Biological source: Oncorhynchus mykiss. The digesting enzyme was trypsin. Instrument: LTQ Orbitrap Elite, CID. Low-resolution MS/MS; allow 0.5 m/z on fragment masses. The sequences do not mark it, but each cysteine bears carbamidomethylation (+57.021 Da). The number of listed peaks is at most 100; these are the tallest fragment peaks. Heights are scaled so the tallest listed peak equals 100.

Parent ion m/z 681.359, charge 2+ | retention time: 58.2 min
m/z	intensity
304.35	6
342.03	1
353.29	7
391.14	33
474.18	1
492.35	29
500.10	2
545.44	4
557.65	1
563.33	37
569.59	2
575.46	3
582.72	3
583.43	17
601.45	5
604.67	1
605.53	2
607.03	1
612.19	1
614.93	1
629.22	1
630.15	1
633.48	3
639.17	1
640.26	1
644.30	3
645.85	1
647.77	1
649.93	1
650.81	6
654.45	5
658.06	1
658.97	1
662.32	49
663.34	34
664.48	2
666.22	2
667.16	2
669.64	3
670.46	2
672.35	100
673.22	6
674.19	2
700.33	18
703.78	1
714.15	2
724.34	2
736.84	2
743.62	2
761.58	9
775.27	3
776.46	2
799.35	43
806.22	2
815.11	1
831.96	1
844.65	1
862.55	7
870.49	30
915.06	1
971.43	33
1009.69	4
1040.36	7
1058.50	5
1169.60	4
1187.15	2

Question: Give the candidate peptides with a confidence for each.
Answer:
- (pyro)-QIQFTVVATSER (high)

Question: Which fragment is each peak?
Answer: 304.35 (y2) | 391.14 (y3) | 492.35 (y4) | 563.33 (y5) | 662.32 (y6) | 761.58 (y7) | 862.55 (y8) | 1009.69 (y9) | 569.59 (y10++) | 353.29 (b3) | 500.10 (b4) | 601.45 (b5) | 700.33 (b6) | 799.35 (b7) | 870.49 (b8) | 971.43 (b9) | 1058.50 (b10) | 545.44 (y5-H2O) | 644.30 (y6-H2O) | 583.43 (b5-H2O) | 1169.60 (b11-H2O) | 672.35 (prec-H2O++)

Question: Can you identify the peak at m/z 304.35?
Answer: m/z: 304.35 | Ion: y2 | Description: the last 2 residues (ER), charge 1+

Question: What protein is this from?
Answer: Vitellogenin (vtg1, Q92093), residues 1325 to 1336 (shared; other genes: 42).

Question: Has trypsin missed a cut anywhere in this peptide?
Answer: No missed sites.